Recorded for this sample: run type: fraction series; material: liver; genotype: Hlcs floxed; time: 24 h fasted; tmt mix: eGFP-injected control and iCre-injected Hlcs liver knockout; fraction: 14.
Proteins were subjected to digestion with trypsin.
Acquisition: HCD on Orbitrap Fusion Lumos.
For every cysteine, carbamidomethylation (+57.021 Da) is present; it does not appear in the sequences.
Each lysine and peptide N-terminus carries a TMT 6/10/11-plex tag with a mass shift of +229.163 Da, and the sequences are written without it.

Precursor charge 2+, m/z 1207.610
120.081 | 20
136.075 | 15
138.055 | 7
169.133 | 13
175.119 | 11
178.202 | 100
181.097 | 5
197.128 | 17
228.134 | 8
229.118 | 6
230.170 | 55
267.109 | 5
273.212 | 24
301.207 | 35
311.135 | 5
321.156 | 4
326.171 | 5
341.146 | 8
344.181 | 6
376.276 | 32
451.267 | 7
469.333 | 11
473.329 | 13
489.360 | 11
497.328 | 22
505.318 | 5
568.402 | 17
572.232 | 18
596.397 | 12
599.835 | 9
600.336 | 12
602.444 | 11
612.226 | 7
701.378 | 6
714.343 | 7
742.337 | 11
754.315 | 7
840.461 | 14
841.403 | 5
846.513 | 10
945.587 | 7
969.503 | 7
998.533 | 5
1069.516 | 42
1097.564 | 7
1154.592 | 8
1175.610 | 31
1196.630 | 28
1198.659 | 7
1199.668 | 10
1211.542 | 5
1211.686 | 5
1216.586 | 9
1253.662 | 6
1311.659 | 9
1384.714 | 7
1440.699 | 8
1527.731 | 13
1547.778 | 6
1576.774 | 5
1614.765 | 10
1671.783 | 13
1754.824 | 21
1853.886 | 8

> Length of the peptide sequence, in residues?
19 amino acid residues.

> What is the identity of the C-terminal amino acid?
R, that is, arginine.

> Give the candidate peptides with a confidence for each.
APVVM[Oxidation]GSSEDVQEFLEIYR
ID confidence: 0.99

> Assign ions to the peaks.
intact tag = 230.170, b1 = 301.207, precursor-CH4SO++ = 1175.610, y9 = 1196.630, a1 = 273.212, b3 = 497.328, y15-CH4SO = 1754.824, imm(F) = 120.081, a4 = 568.402, imm(Y) = 136.075, y6 = 840.461, y14 = 1671.783, y12 = 1527.731, b4 = 596.397, y1 = 175.119, a3 = 469.333, y13 = 1614.765, y10 = 1311.659, y11 = 1440.699, b10-CH4SO = 1154.592, y16-CH4SO = 1853.886, y7 = 969.503, y3 = 451.267, y8 = 1097.564, b11-CH4SO = 1253.662, y2-NH3 = 321.156

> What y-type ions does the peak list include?
y1, y3, y6, y7, y8, y9, y10, y11, y12, y13 and y14.